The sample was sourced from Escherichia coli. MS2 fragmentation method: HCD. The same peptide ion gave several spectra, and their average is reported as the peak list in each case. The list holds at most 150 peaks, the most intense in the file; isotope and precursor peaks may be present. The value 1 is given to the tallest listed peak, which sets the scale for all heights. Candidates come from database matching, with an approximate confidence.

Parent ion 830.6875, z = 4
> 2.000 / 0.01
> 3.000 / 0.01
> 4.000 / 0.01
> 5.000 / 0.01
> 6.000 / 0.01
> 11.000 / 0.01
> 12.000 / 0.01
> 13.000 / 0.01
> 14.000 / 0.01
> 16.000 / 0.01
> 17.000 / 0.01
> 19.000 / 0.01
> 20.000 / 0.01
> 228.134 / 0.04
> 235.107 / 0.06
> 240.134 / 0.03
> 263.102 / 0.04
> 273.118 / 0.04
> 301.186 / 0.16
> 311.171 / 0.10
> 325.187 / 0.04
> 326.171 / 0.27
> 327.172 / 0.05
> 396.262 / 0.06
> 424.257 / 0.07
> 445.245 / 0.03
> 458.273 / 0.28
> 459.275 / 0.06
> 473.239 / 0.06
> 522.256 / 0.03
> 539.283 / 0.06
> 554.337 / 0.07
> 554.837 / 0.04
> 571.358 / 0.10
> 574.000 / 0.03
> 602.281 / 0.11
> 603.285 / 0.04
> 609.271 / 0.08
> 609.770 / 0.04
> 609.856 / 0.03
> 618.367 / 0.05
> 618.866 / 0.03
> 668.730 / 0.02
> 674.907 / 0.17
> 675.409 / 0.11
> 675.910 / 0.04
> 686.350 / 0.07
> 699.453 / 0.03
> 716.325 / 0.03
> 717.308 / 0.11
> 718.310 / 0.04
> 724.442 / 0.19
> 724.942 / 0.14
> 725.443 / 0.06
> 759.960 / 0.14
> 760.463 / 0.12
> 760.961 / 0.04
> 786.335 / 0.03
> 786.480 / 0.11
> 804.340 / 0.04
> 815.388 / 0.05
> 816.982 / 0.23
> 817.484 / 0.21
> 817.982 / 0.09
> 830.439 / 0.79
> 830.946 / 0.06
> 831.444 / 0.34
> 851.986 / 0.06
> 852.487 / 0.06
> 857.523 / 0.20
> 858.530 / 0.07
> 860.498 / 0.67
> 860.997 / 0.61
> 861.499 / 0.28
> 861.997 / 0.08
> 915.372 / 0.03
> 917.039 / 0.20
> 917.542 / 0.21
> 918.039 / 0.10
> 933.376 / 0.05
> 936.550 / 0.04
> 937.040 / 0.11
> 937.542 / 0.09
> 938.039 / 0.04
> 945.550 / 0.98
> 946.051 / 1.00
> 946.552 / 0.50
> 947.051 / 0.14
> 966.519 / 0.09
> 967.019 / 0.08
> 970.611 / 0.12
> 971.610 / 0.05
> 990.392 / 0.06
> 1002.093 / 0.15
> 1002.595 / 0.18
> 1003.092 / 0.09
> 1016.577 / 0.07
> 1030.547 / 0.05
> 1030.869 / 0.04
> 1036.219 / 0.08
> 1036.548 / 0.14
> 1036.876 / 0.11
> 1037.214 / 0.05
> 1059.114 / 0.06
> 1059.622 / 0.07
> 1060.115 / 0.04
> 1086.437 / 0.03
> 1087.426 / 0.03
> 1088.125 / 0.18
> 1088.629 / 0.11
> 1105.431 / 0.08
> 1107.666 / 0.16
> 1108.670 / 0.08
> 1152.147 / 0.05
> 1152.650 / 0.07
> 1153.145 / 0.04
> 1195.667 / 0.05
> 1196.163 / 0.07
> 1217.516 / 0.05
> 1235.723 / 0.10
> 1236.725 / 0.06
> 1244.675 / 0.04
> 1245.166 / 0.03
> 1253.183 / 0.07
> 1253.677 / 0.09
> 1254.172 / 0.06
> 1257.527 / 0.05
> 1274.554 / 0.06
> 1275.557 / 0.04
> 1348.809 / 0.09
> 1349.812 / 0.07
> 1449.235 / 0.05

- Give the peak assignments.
  458.273 [y4], 571.358 [y5], 699.453 [y6], 786.480 [y7], 857.523 [y8], 970.611 [y9], 1107.666 [y10], 554.337 [y10++], 1235.723 [y11], 618.367 [y11++], 1348.809 [y12], 674.907 [y12++], 724.442 [y13++], 759.960 [y14++], 816.982 [y15++], 860.498 [y16++], 574.000 [y16+++], 917.039 [y17++], 945.550 [y18++], 1002.093 [y19++], 1059.114 [y20++], 1152.147 [y22++], 1195.667 [y23++], 1253.183 [y24++], 1036.219 [y29+++], 311.171 [b3], 424.257 [b4], 539.283 [b5], 686.350 [b6], 815.388 [b7], 609.856 [y11-NH3++], 851.986 [y16-NH3++], 936.550 [y18-H2O++], 937.040 [y18-NH3++], 522.256 [b5-NH3], 396.262 [a4], 228.134 [internal-NL], 235.107 [internal-DF-CO], 263.102 [internal-DF], 273.118 [internal-SNA], 325.187 [internal-NPI], 326.171 [internal-PID], 473.239 [internal-PIDF], 602.281 [internal-PIDFE], 717.308 [internal-PIDFEN[Deamidated]], 327.172 [internal-PID M+1], 459.275 [y4 M+1], 554.837 [y10++ M+1], 603.285 [internal-PIDFE M+1], 618.866 [y11++ M+1], 675.409 [y12++ M+1], 675.910 [y12++ M+2], 718.310 [internal-PIDFEN[Deamidated] M+1], 724.942 [y13++ M+1], 725.443 [y13++ M+2], 760.463 [y14++ M+1], 760.961 [y14++ M+2], 817.484 [y15++ M+1], 817.982 [y15++ M+2], 852.487 [y16-NH3++ M+1], 858.530 [y8 M+1], 860.997 [y16++ M+1], 861.499 [y16++ M+2], 861.997 [y16++ M+3], 917.542 [y17++ M+1], 918.039 [y17++ M+2], 937.542 [y18-NH3++ M+1], 938.039 [y18-NH3++ M+2], 946.051 [y18++ M+1], 946.552 [y18++ M+2], 947.051 [y18++ M+3], 971.610 [y9 M+1], 1002.595 [y19++ M+1], 1003.092 [y19++ M+2], 1036.548 [y29+++ M+1], 1036.876 [y29+++ M+2], 1037.214 [y29+++ M+3], 1059.622 [y20++ M+1], 1060.115 [y20++ M+2], 1108.670 [y10 M+1], 1152.650 [y22++ M+1], 1153.145 [y22++ M+2], 1196.163 [y23++ M+1], 1236.725 [y11 M+1], 1253.677 [y24++ M+1], 1254.172 [y24++ M+2], 1349.812 [y12 M+1]

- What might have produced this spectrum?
  VNPIDFEN[Deamidated]SEGNLGLSNAVLQHLASKLPVSR
P(correct): 0.90
Alternatives: VNPIDFENSEGN[Deamidated]LGLSNAVLQHLASKLPVSR, probability 0.10
The fragments leave the site open.

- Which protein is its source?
  Adenylosuccinate lyase (purB, P0AB89), residues 302 to 332.

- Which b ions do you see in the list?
  b3, b4, b5, b6 and b7.

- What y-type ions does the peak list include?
  y4, y5, y6, y7, y8, y9, y10, y11, y12, y13, y14, y15, y16, y17, y18, y19, y20, y22, y23, y24 and y29.

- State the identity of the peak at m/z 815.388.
  That's b7 at m/z 815.388, in other words the first 7 residues (VNPIDFE), charge 1+.